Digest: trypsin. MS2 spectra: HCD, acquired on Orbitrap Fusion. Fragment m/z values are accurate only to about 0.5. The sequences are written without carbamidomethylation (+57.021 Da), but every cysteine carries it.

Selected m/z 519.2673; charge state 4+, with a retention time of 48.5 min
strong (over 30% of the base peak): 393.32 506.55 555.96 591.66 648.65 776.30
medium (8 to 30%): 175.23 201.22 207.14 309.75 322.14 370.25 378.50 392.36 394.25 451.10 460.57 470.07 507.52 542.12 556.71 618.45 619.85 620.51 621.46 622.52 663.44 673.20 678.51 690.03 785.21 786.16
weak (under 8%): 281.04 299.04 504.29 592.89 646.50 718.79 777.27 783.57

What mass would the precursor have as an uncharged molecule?
2073.040 Da [(m/z − 1.00728) × 4].

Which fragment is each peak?
  175.23 y(1)
  322.14 y(2)
  392.36 b(6) 2+
  393.32 y(3)
  394.25 y(3) isotope
  506.55 y(4) or b(8) 2+
  555.96 b(9) 2+
  591.66 b(10) 2+
  618.45 a(5)
  619.85 b(11) 2+
  621.46 y(5)
  622.52 y(5) isotope
  648.65 b(12) 2+
  678.51 y(6)
  690.03 b(13)-H2O 2+
  783.57 b(6)
  785.21 b(15) 2+

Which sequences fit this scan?
TRPYQHLDVAGGTGDIAFR
Conf.: 0.99